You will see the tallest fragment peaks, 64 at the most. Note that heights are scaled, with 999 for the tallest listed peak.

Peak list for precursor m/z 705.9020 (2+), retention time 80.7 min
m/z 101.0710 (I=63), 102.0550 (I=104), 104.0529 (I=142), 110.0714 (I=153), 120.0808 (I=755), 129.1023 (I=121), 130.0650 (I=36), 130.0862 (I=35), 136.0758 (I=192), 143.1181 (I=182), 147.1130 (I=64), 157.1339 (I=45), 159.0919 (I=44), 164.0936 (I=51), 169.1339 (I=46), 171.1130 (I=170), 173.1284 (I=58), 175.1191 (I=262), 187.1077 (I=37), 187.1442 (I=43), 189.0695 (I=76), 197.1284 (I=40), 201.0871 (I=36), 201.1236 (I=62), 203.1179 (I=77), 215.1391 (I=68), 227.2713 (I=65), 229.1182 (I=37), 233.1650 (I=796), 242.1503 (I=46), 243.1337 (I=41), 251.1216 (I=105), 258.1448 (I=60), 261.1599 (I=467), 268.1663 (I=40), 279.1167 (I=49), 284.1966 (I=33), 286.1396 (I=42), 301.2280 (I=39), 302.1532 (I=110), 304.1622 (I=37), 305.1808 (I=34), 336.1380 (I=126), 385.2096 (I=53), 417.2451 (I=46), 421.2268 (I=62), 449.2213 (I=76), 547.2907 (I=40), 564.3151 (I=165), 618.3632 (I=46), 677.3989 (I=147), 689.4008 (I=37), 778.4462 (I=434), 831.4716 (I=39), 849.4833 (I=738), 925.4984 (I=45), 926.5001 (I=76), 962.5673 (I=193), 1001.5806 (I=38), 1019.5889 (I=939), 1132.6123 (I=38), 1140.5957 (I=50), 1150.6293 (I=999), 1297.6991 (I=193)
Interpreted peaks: 175.12: y1 +R, 304.16: y2 +E, 417.25: y3 +L, 564.32: y4 +F, 677.40: y5 +I, 778.45: y6 +T, 849.48: y7 +A, 962.57: y8 +L, 1019.59: y9 +G, 1150.63: y10 +M, 1297.70: y11 +F, 261.16: b2 +IF, 449.22: b4 +MG, 547.29: y4-NH3, 831.47: y7-H2O, 1001.58: y9-H2O, 1132.61: y10-H2O, 233.17: a2, 421.23: a4, 143.12: int. GL-CO, 171.11: int. GL, 187.14: int. TI-CO, 189.07: int. MG, 197.13: int. TI-H2O, 215.14: int. TI, 242.15: int. GLA, 243.13: int. LE, 251.12: int. FM-CO, 279.12: int. FM, 302.15: int. MGL, 336.14: int. FMG, 102.06: imm. E, 104.05: imm. M, 120.08: imm. F
Candidates, best first: {"IFMGLATIFLER": 0.90}
Modifications: none
Elemental formula: C67H107N15O16S
Theoretical neutral mass: 1409.7741 Da
Matched intensity: 81%
Backbone bonds with an ion: 11 of 11
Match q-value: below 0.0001
Neutral mass: 1409.789 Da

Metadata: Protease: trypsin. Frag. method: HCD.